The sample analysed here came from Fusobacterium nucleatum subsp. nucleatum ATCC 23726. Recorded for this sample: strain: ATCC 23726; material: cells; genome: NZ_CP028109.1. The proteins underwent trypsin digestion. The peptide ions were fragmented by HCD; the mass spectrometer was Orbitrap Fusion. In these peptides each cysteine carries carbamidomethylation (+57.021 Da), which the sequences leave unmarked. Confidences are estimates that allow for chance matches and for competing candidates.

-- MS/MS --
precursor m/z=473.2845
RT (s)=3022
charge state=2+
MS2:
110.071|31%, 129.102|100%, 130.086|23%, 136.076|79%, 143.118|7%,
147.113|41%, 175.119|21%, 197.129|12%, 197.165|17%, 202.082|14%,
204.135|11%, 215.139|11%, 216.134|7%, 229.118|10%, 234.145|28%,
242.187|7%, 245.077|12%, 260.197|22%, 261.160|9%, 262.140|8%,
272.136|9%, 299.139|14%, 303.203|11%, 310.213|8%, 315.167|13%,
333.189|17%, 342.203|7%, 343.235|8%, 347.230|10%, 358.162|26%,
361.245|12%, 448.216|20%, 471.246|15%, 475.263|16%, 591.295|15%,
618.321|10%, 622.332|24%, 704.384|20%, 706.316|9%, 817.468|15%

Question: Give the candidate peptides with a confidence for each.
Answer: {"KLIDEISK": "almost certain"}

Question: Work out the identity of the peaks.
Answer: y1-H2O (129.102) | y1-NH3 (130.086) | y1 (147.113) | y2-H2O (216.134) | y2 (234.145) | b2 (242.187) | int(LID) (342.203) | y3 (347.230) | int(IDE) (358.162) | int(LIDE) (471.246) | y5 (591.295) | y6 (704.384) | y7 (817.468)

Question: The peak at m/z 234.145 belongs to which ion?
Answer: m/z 234.145 is assigned as y2, that is, the last 2 residues (SK), charge 1+.

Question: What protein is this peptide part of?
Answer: Putative metallophosphoesterase (HMPREF0397_1878, D5RF93), residues 132 to 139.